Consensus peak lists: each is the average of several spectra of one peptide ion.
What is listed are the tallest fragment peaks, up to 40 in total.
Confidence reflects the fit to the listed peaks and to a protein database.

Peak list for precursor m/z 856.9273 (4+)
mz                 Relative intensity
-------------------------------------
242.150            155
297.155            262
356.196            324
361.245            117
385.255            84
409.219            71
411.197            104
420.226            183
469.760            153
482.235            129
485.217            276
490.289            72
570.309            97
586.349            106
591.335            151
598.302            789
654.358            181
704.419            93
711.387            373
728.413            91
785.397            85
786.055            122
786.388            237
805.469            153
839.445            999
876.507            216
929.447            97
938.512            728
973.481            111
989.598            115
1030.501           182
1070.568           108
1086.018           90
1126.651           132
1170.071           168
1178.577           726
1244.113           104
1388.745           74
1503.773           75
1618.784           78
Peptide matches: {"PAAGGMLLQVMPAQNAQQDDFDHLATLTETIK": 0.99}
Modifications: none
Theoretical neutral mass: 3423.6803 Da
Matched intensity: 82%
Cleavages seen: 20 of 31
Organism: Escherichia coli
Ion assignments:
m/z 242.150: int LQ
m/z 297.155: b4
m/z 361.245: y3
m/z 411.197: int PAQN
m/z 482.235: int PAQNA
m/z 485.217: b6
m/z 490.289: y4
m/z 570.309: a7
m/z 591.335: y5
m/z 598.302: b7
m/z 704.419: y6
m/z 711.387: b8
m/z 786.055: y21(3+)
m/z 786.388: y21(3+) iso1
m/z 805.469: y7
m/z 839.445: b9
m/z 876.507: y8
m/z 929.447: y16-NH3(2+)
m/z 938.512: b10
m/z 973.481: y17(2+)
m/z 989.598: y9
m/z 1030.501: y18(2+)
m/z 1086.018: y19-NH3(2+)
m/z 1126.651: y10
m/z 1170.071: y21-NH3(2+)
m/z 1178.577: y21(2+)
m/z 1388.745: y12
m/z 1503.773: y13
m/z 1618.784: y14

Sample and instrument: Sample origin: Escherichia coli. The fragmentation method was HCD.